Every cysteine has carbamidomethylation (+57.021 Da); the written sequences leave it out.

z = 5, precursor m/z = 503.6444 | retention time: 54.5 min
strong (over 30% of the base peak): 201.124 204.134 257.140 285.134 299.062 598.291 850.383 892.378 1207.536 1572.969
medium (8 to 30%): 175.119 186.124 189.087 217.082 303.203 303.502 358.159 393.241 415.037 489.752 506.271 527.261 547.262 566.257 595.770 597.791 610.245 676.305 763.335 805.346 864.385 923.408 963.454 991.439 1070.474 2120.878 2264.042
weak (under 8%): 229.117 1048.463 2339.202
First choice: HFLEAHDLEDISEERFNEVGK (99%)
Mods: none
Elemental formula: C110H164N30O38
Precursor error: +1.3 ppm
Matched intensity: 51%
Organism: Schistosoma mansoni
Observed mass: 2513.186 Da
Residues whose order the peaks leave open: H1-F2, L3-E4, A5-D7, L8-D10, S12-E13, E14-E18, G20-K21
Peaks accounted for: 204.134 is y(2), 303.203 is y(3), 489.752 is y(8)++, 597.791 is y(10)++, 285.134 is b(2), 527.261 is b(4), 850.383 is b(7), 1207.536 is b(10), 186.124 is y(2)-H2O, 257.140 is a(2), 189.087 is int(SE-CO), 201.124 is int(IS), 217.082 is int(SE), 229.117 is int(DL), 358.159 is int(DLE), 547.262 is int(ERFN)

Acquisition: In terms of species, the sample is from Schistosoma mansoni. Sample details: material: esophageal fragment; time: adult, 45 days after mouse infection. Proteins were subjected to digestion with trypsin.